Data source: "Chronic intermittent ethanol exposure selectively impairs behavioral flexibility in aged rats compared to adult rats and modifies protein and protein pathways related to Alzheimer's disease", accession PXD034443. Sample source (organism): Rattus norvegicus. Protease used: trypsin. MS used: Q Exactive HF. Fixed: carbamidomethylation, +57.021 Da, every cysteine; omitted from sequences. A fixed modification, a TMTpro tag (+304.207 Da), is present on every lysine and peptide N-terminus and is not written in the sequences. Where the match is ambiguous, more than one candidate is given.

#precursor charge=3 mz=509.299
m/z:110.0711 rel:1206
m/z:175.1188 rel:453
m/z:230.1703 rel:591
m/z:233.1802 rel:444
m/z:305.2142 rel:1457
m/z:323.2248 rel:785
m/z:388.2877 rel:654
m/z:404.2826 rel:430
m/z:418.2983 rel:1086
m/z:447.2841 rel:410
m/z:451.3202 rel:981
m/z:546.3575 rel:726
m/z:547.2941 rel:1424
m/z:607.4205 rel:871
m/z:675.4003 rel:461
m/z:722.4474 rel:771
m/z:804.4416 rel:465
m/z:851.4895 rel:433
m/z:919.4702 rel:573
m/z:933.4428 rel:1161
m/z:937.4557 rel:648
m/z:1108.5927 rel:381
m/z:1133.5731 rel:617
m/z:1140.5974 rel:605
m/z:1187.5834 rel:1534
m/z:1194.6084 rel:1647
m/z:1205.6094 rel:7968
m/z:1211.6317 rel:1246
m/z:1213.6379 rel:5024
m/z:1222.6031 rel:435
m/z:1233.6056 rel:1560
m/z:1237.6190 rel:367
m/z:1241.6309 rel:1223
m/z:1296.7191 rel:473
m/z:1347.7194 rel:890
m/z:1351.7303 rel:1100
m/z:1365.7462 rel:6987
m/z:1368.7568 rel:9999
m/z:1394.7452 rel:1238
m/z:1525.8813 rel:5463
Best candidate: LQEEKDR
Estimated confidence: 90%
Other possibilities: n/a
Chemical formula: C53[13C]14H114N14[15N]4O21
Calculated mass: 1524.8757 Da
Intensity explained: 18%
Bonds covered: 5 of 6
Neutral mass: 1524.875 Da
Order not shown by the fragments: K5-D6
Assigned peaks: y1 = 175.12 | tag ion = 305.21 | b1 = 418.30 | b2 = 546.36 | b3 = 675.40 | y3 = 722.45 | b4 = 804.44 | y4 = 851.49 | y6 = 1108.59 | p = 1525.88